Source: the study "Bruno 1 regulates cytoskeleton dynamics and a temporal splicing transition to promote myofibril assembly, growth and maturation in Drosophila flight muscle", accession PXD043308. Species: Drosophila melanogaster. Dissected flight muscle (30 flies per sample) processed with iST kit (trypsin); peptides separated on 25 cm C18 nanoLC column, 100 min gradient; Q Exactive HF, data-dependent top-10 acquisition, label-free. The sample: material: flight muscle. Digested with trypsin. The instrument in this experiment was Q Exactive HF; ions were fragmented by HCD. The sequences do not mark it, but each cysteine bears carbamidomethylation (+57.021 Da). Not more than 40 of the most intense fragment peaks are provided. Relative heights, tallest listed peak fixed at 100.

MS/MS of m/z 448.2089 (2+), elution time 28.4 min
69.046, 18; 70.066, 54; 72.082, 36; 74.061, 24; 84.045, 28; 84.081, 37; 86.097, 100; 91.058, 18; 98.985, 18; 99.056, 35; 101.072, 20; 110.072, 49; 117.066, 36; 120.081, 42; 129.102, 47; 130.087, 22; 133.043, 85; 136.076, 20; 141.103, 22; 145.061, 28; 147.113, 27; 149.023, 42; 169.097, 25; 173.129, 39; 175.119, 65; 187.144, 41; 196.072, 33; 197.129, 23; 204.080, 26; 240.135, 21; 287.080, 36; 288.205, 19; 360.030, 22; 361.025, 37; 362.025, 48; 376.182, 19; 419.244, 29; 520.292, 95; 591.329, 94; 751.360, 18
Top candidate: GSCATMLR [very strong]
Calculated mass: 894.4052 Da
Precursor mass error: -2.1 ppm
Order taken from the database: G1-S2
Marked peaks:
69.046, 18 (unknown); 70.066, 54 (unknown); 72.082, 36 (unknown); 74.061, 24 (immonium T); 84.045, 28 (unknown); 84.081, 37 (unknown); 86.097, 100 (immonium L/I); 91.058, 18 (unknown); 98.985, 18 (unknown); 99.056, 35 (unknown); 101.072, 20 (unknown); 110.072, 49 (unknown); 117.066, 36 (a2+); 120.081, 42 (unknown); 129.102, 47 (unknown); 130.087, 22 (unknown); 133.043, 85 (immonium C(cam)); 136.076, 20 (unknown); 141.103, 22 (unknown); 145.061, 28 (b2+); 147.113, 27 (unknown); 149.023, 42 (unknown); 169.097, 25 (unknown); 173.129, 39 (unknown); 175.119, 65 (y1+); 187.144, 41 (unknown); 196.072, 33 (unknown); 197.129, 23 (unknown); 204.080, 26 (unknown); 240.135, 21 (unknown); 287.080, 36 (b3-H2O+); 288.205, 19 (y2+); 360.030, 22 (unknown); 361.025, 37 (unknown); 362.025, 48 (unknown); 376.182, 19 (y6++); 419.244, 29 (y3+); 520.292, 95 (y4+); 591.329, 94 (y5+); 751.360, 18 (y6+)